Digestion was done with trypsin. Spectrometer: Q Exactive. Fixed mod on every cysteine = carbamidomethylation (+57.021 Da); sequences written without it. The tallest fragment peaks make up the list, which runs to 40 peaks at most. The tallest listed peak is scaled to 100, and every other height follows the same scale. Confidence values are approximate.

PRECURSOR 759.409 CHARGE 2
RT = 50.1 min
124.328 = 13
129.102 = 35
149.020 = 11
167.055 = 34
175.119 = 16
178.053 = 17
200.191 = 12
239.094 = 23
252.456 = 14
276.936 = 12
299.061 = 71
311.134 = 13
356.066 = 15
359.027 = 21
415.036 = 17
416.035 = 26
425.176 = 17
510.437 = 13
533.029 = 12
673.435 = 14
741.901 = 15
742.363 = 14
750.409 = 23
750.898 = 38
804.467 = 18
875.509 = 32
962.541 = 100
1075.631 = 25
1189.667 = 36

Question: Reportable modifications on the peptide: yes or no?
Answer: No, none.

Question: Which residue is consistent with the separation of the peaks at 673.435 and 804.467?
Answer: Observed 131.032, residue mass 131.040, matched to methionine (M).

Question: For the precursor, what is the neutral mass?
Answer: Take the m/z, subtract 1.00728, multiply what remains by 2, and you get 1516.803 Da.

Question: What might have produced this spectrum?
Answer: EAQNLSAMEIRKK
Conf.: confident, 99%

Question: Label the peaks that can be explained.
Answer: y8+ = 962.541, parent-NH3++ = 750.898, y10+ = 1189.667, y1-H2O+ = 129.102, y7+ = 875.509, y9+ = 1075.631, parent-H2O++ = 750.409, y6+ = 804.467, b4-H2O+ = 425.176, y5+ = 673.435, b3-H2O+ = 311.134

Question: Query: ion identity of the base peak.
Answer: The peak at m/z 962.541 is assigned to y8+, which represents the last 8 residues (SAMEIRKK), charge 1+.

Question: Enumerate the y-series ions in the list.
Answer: y5, y6, y7, y8, y9 and y10.